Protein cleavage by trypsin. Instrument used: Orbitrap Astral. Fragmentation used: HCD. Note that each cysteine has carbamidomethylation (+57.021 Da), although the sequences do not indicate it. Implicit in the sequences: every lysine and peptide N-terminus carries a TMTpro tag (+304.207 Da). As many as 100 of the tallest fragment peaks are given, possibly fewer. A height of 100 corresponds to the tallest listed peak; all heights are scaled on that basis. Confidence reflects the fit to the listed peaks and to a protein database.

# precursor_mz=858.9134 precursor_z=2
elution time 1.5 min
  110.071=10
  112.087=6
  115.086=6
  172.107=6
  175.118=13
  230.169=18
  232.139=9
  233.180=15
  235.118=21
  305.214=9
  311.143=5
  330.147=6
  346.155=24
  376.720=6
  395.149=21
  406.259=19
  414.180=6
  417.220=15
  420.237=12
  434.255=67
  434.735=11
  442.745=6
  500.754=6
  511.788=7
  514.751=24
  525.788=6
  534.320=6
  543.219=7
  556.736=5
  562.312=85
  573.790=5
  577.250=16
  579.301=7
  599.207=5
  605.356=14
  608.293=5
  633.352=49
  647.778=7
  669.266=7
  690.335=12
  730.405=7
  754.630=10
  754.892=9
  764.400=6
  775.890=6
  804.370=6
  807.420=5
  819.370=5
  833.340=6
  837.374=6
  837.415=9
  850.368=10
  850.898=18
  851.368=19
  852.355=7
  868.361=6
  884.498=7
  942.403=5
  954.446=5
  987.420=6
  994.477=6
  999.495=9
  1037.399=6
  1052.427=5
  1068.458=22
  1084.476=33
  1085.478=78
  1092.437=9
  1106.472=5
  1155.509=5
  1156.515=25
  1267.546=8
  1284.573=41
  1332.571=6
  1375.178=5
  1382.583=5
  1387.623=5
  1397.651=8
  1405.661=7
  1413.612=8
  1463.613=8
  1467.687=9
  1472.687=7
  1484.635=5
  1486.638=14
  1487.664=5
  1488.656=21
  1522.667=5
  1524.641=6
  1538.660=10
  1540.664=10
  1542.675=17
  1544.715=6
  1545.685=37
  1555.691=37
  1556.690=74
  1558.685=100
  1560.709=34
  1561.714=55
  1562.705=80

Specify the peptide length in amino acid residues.
12 amino acid residues.

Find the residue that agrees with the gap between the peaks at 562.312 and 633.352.
Peak-to-peak difference 71.040; matches alanine (A), residue mass 71.037.

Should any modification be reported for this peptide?
The answer is no.

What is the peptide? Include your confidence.
EQAPHCICANGR
Match confidence: firm, 99%

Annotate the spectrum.
- imm. H, 110.071
- imm. R-NH3, 112.087
- y1, 175.118
- y2, 232.139
- tag ion, 305.214
- internal-PHC, 395.149
- a1, 406.259
- y4, 417.220
- b1, 434.255
- a2, 534.320
- b2, 562.312
- y5, 577.250
- a3, 605.356
- b3, 633.352
- y6, 690.335
- b4, 730.405
- y7-NH3, 833.340
- y7, 850.368
- y8, 987.420
- y9, 1084.476
- y10, 1155.509
- b10-H2O, 1467.687

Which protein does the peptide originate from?
Alpha-2-macroglobulin (A2M, P01023), residues 842 to 853.

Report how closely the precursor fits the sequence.
The error is -2.0 ppm relative to the theoretical m/z of 858.9151.

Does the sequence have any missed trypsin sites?
No.